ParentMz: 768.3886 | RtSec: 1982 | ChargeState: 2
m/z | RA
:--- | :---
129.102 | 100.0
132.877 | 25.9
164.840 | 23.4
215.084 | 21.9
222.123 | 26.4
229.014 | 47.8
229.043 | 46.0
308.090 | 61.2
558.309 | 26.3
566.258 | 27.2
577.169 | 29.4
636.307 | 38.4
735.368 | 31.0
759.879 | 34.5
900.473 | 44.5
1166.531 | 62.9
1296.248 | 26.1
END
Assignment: KQLSESQVKSLC[+57.0215]E (probable, 90%)
Mods: carbamidomethylation on C12
Explained intensity: 39%
Bond coverage: 5 of 12
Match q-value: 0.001
Source protein: Serine/threonine-protein phosphatase 2A catalytic subunit alpha isoform (PPP2CA, P67775)
Location: 21-33
Observed mass: 1534.763 Da
Stretches of unproven order: K1-L3, S4-Q7, K9-S10, C12-E13
Interpreted peaks: 308.090: y2, 735.368: y6, 1166.531: y10, 900.473: b8, 558.309: b10^2+, 759.879: precursor-17^2+

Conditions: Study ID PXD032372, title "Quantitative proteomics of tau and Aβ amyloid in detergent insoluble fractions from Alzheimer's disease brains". Organism of origin: Homo sapiens. The sample was digested using Lys-N. Instrument: Orbitrap Eclipse (fragmentation by HCD).